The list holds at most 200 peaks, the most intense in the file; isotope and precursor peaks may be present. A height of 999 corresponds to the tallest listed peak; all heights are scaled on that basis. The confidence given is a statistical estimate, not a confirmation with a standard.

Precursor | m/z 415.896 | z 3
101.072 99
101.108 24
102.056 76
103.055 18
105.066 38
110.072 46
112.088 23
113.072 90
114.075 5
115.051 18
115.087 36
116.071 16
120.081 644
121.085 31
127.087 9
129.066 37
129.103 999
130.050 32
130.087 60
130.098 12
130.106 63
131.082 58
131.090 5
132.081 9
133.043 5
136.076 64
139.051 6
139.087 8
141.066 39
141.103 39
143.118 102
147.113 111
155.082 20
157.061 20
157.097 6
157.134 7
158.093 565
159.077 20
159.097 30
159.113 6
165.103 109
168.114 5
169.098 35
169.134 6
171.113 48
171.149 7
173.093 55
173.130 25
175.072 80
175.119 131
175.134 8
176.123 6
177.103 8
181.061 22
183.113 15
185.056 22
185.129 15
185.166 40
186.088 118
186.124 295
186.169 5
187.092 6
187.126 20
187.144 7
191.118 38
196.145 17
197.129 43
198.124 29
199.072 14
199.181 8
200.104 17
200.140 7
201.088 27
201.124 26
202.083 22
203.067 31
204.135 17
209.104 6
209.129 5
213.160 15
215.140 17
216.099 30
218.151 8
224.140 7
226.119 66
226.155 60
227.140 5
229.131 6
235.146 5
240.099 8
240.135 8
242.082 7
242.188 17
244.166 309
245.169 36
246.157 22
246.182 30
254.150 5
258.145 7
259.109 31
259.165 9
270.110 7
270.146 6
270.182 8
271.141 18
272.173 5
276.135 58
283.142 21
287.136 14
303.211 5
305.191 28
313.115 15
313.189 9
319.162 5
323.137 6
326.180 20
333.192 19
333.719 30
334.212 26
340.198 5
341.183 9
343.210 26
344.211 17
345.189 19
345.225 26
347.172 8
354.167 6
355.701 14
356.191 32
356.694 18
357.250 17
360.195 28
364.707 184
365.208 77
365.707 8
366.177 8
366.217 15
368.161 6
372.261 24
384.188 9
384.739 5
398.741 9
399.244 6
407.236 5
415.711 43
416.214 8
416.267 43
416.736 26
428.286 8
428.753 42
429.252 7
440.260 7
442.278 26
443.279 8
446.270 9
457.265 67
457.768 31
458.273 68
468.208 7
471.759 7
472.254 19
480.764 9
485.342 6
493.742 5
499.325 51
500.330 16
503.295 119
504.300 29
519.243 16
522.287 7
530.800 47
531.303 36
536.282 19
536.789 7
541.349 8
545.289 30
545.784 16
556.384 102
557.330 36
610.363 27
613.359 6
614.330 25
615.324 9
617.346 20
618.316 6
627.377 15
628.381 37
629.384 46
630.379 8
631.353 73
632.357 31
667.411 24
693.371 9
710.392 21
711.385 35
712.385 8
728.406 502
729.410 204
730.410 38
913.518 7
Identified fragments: immonium Q at 101.07; immonium K at 101.11; immonium R-NH3 at 112.09; b1 at 115.05; immonium F at 120.08; immonium F M+1 at 121.09; a2 at 158.09; a2 M+1 at 159.10; y1 at 175.12; y1 M+1 at 176.12; b2 at 186.09; b2 M+1 at 187.09; y2-NH3 at 229.13; internal GTV-H2O at 240.14; y2 at 246.16; internal GTV at 258.15; internal AFG at 276.14; internal PQG at 283.14; internal QGT at 287.14; internal FGK at 333.19; y3 at 345.23; y7-H2O++ at 355.70; y7-NH3++ at 356.19; y7-NH3++ M+1 at 356.69; y7++ at 364.71; y7++ M+1 at 365.21; y7++ M+2 at 365.71; internal PQGT at 384.19; y8++ at 428.75; y8++ M+1 at 429.25; y4 at 446.27; y9++ at 457.27; y9++ M+1 at 457.77; y5 at 503.30; y5 M+1 at 504.30; y10-NH3++ at 522.29; y10++ at 530.80; y10++ M+1 at 531.30; b11++ at 536.28; b11++ M+1 at 536.79; y6-NH3 at 614.33; b6 at 615.32; y6 at 631.35; y6 M+1 at 632.36; y7-H2O at 710.39; y7-NH3 at 711.39; y7-NH3 M+1 at 712.39; y7 at 728.41; y7 M+1 at 729.41; y7 M+2 at 730.41; y9 at 913.52
Assignment: [Carbamidomethyl]-GAFGKPQGTVAR - high, 85%
Explained intensity: 42%; Backbone bonds with an ion: 11 of 11; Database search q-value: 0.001

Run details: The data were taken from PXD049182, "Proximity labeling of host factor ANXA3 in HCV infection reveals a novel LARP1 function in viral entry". Recorded for this sample: organism: Homo sapiens; hepatitis C virus; strain: Huh7.5; material: cell lysate streptavidin pull-down; extract: biotinylated proteins, streptavidin enrichment, in-gel trypsin digest. For digestion, trypsin was used. Which instrument and fragmentation? Q Exactive and HCD.